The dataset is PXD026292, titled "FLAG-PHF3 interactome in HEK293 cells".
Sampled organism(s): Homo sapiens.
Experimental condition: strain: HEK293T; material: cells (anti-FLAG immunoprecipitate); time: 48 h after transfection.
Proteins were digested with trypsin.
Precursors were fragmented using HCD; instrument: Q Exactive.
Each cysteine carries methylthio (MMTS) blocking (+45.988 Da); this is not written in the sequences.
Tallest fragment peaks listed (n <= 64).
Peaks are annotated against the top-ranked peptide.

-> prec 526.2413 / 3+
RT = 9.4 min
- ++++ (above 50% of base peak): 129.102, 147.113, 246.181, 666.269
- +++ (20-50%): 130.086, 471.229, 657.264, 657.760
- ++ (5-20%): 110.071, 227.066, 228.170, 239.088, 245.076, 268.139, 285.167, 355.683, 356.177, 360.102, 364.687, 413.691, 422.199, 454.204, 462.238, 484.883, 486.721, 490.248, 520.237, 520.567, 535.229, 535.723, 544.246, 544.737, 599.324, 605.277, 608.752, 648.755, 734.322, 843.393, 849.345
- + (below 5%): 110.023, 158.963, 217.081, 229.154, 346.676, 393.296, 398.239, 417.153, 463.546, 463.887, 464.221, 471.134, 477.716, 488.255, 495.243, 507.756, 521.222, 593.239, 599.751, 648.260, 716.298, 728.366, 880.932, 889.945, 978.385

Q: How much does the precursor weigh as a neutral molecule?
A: With 1.00728 as the proton mass, (m/z − 1.00728) × 3 = 1575.702 Da.

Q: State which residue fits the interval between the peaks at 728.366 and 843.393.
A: Subtraction gives 115.027, which matches the residue mass of aspartate (D) (115.027).

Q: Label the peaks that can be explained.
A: 147.11 = y(1) +K; 246.18 = y(2) +V; 490.25 = y(4) +ED; 605.28 = y(5) +D; 734.32 = y(6) +E; 849.35 = y(7) +D; 978.39 = y(8) +E; 285.17 = b(2) +QR; 471.23 = b(4) +GE; 599.32 = b(5) +K; 728.37 = b(6) +E; 364.69 = b(6) 2+; 843.39 = b(7) +D; 422.20 = b(7) 2+; 486.72 = b(8) 2+ +E; 608.75 = b(10) 2+ +DE; 666.27 = b(11) 2+ +D; 129.10 = y(1)-H2O; 130.09 = y(1)-NH3; 228.17 = y(2)-H2O; 229.15 = y(2)-NH3; 544.74 = y(9)-H2O 2+; 268.14 = b(2)-NH3; 454.20 = b(4)-NH3; 355.68 = b(6)-H2O 2+; 356.18 = b(6)-NH3 2+; 413.69 = b(7)-NH3 2+; 477.72 = b(8)-H2O 2+; 535.23 = b(9)-H2O 2+; 535.72 = b(9)-NH3 2+; 599.75 = b(10)-H2O 2+; 657.26 = b(11)-H2O 2+; 657.76 = b(11)-NH3 2+; 520.24 = precursor-H2O 3+; 520.57 = precursor-NH3 3+; 217.08 = internal ED-CO; 227.07 = internal ED-H2O; 245.08 = internal ED; 360.10 = internal DED

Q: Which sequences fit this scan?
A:
  QRGEKEDEDEDVK 99%

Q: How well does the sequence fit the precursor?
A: Using the theoretical m/z of 526.2410, one obtains an error of +0.5 ppm.

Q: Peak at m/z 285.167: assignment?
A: The peak at m/z 285.167 is b(2): the first 2 residues (QR), charge 1+.

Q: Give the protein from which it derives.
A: A-kinase anchor protein 8 (AKAP8, O43823), residues 356 to 368.

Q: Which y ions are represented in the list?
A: y1, y2, y4, y5, y6, y7 and y8.